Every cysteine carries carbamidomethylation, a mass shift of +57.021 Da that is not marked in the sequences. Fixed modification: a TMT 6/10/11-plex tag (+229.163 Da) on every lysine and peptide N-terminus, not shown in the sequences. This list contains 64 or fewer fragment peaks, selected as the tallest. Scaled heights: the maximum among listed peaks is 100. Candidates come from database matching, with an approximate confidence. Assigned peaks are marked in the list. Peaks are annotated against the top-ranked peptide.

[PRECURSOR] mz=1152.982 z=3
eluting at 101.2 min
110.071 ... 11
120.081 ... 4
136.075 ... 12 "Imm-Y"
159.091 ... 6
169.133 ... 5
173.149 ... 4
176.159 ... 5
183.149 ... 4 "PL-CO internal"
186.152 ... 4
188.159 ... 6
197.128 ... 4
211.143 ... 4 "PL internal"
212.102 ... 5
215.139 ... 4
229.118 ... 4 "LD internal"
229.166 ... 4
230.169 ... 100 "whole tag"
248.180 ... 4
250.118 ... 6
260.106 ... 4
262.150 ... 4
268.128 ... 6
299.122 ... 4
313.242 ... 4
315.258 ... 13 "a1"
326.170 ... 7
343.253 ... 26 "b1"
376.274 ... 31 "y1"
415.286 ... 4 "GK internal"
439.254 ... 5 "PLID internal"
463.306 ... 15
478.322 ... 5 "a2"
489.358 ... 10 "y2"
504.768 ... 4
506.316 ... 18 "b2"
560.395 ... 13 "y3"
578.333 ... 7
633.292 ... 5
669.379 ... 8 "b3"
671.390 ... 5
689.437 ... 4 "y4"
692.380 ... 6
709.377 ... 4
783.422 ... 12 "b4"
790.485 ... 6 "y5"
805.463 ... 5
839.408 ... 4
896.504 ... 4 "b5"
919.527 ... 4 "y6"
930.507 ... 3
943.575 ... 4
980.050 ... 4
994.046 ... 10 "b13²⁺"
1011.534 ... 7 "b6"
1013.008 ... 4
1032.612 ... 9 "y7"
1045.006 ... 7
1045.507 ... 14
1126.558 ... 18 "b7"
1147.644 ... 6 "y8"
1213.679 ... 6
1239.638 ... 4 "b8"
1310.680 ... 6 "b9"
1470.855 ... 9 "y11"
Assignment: LYYNLDDIAYVGKPLIDIETEALK
Certainty: 99%
Mods: only the fixed ones; Monoisotopic mass: 3455.9412 Da; Share of listed intensity explained: 65%; Bond coverage: 18 of 23; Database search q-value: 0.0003; Organism: Mus musculus

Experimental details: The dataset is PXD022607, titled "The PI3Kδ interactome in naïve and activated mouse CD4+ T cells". The sample derives from Mus musculus. Sample conditions: material: CD4+ T cell blasts; extract: streptavidin affinity purification; mixed: p110δ-AviTag vs control pull-down, unstimulated vs TCR-stimulated. Enzymatic digestion was performed using trypsin. Recorded with HCD fragmentation (instrument: Q Exactive Plus).